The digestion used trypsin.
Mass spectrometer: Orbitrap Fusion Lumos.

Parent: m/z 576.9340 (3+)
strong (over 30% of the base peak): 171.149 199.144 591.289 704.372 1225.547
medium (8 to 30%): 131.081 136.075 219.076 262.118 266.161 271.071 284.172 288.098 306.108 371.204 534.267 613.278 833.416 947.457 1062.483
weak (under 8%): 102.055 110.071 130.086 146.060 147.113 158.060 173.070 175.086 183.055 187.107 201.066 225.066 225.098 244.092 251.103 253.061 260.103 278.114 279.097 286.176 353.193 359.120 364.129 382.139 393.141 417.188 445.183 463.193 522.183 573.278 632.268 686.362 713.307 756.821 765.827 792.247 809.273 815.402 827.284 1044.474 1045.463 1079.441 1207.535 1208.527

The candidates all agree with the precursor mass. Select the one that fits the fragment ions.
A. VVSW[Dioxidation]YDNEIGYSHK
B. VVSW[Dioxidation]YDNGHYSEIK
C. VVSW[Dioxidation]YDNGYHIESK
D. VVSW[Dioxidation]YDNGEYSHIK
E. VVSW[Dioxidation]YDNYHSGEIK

A = VVSW[Dioxidation]YDNEIGYSHK. Ion matches (b and y): 14 for A, 9 for B, 9 for C, 9 for D and 9 for E.

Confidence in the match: good, 90%
Peak identities: 102.06 immonium E, 110.07 immonium H, 130.09 y1-NH3, 136.08 immonium Y, 147.11 y1, 171.15 a2, 187.11 VS internal, 199.14 b2, 225.10 SH internal, 244.09 NE internal, 251.10 YS internal, 266.16 y2-H2O, 278.11 SW[Dioxidation]-CO internal, 279.10 YD internal, 284.17 y2, 286.18 b3, 288.10 SW[Dioxidation]-H2O internal, 306.11 SW[Dioxidation] internal, 353.19 y3-H2O, 359.12 DNE internal, 371.20 y3, 382.14 W[Dioxidation]Y internal, 393.14 YDN internal, 445.18 GYSH internal, 522.18 YDNE internal, 534.27 y4, 573.28 y5-H2O, 591.29 y5, 613.28 y10++, 686.36 y6-H2O, 704.37 y6, 713.31 y11-H2O++, 756.82 y12-H2O++, 765.83 y12++, 815.40 y7-H2O, 833.42 y7, 947.46 y8, 1044.47 y9-H2O, 1045.46 y9-NH3, 1062.48 y9, 1207.54 y10-H2O, 1208.53 y10-NH3, 1225.55 y10